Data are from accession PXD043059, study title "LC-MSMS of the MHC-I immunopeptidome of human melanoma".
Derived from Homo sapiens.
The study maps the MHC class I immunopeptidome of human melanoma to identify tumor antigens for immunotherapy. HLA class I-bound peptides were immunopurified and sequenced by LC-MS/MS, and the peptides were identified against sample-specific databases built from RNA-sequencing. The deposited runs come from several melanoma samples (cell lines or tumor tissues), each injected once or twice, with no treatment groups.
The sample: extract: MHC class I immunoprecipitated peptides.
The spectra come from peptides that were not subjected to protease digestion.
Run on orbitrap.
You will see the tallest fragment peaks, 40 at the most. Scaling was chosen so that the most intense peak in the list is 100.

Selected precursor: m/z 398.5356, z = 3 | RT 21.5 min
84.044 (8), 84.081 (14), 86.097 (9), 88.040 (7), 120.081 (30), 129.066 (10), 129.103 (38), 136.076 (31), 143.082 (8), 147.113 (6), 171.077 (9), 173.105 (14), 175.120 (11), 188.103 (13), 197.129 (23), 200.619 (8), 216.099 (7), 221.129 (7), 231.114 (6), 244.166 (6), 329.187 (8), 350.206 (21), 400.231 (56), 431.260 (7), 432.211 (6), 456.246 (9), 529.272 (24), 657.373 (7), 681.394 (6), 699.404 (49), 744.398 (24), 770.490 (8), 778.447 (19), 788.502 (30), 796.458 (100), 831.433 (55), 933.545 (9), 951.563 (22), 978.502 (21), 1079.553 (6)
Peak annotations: 175.120 y1 +R; 400.231 y3 +PQ; 200.619 y3^2+; 529.272 y4 +E; 657.373 y5 +K; 329.187 y5^2+; 744.398 y6 +S; 831.433 y7 +S; 978.502 y8 +F; 1079.553 y9 +T; 216.099 b2 +NT; 188.103 a2; 432.211 int SSKE; 84.044 immonium E-18; 84.081 immonium K-17; 120.081 immonium F
Candidates, best first:
1. NTFSSKEPQR (0.99)
Chemical formula: C50H80N16O18 | Monoisotopic mass: 1192.5836 Da | Mass error: +1.1 ppm | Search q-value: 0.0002 | Neutral mass: 1192.585 Da